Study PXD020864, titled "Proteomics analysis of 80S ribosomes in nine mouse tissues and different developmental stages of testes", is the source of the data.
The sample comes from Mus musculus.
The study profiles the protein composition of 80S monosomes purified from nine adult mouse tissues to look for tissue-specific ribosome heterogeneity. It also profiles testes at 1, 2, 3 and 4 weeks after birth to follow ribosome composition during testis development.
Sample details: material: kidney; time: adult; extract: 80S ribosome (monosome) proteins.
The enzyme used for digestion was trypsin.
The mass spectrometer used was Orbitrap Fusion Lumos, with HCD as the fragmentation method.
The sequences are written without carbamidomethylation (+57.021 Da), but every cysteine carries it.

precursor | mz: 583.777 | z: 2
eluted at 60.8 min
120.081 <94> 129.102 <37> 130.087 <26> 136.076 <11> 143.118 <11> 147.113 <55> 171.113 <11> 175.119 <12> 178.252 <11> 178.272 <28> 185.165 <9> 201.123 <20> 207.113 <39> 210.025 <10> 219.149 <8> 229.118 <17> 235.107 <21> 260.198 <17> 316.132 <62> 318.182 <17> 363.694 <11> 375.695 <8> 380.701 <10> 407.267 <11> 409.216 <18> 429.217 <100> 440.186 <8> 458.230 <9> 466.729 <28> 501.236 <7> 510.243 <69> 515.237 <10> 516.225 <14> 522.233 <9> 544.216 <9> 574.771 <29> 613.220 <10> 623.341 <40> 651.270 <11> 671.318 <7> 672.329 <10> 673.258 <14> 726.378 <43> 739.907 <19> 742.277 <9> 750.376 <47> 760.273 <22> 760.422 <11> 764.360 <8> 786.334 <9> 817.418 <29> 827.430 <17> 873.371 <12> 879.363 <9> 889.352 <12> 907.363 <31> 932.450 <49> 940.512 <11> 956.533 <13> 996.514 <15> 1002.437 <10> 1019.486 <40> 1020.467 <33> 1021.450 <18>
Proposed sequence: FSDGHSEFLK
Probability: 99%
Modified residues: none | Intensity explained: 54% | Backbone bonds with an ion: 9 of 9 | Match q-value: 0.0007 | Protein match: Protein disulfide-isomerase A3 (Pdia3, P27773) | Location: 164-173 | Measured neutral mass: 1165.539 Da | Specificity: one end was not made by the enzyme
Ions assigned:
120.081	Imm-F
129.102	y1-H2O
130.087	y1-NH3
147.113	y1
207.113	a2
235.107	b2
260.198	y2
316.132	b6 2+
380.701	y6 2+
407.267	y3
409.216	y7 2+
466.729	y8 2+
501.236	y9-H2O 2+
510.243	y9 2+
516.225	a5
544.216	b5
574.771	prec-H2O 2+
623.341	y5
742.277	b7-H2O
817.418	y7
879.363	a8
889.352	b8-H2O
907.363	b8
932.450	y8
1002.437	b9-H2O
1019.486	y9